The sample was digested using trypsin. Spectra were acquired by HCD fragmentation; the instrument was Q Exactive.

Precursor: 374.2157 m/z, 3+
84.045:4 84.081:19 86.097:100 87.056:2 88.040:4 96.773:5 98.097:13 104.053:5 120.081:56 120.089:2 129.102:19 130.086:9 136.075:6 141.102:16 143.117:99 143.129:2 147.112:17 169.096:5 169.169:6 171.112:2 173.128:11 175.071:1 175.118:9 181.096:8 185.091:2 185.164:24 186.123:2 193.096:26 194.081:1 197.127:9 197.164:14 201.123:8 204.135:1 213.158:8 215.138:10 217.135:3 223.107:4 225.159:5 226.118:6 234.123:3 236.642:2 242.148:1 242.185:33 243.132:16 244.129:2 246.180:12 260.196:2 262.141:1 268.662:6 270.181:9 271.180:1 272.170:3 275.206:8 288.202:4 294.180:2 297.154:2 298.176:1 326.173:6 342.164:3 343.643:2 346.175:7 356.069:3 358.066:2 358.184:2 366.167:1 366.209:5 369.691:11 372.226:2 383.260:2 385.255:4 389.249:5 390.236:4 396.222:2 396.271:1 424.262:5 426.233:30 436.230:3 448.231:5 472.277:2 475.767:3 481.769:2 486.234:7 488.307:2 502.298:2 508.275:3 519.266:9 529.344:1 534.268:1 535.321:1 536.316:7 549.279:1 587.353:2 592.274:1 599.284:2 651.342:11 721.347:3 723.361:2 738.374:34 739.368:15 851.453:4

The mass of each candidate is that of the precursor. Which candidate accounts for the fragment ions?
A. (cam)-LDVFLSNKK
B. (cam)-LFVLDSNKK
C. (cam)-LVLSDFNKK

(C)

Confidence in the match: probable, 85%
Matched peaks: imm(K-NH3) = 84.081, imm(L/I) = 86.097, imm(N) = 87.056, imm(D) = 88.040, imm(F) = 120.081, y1-H2O = 129.102, y1-NH3 = 130.086, a1 = 143.117, y1 = 147.112, b1 = 171.112, int LS-CO = 173.128, int VL-CO = 185.164, int LS = 201.123, int VL = 213.158, a2 = 242.185, y4²⁺ = 268.662, b2 = 270.181, y2 = 275.206, y5²⁺ = 326.173, y6²⁺ = 369.691, y3-NH3 = 372.226, b3 = 383.260, y3 = 389.249, y7²⁺ = 426.233, y8²⁺ = 475.767, y4 = 536.316, y5 = 651.342, y6-NH3 = 721.347, y6 = 738.374, y7 = 851.453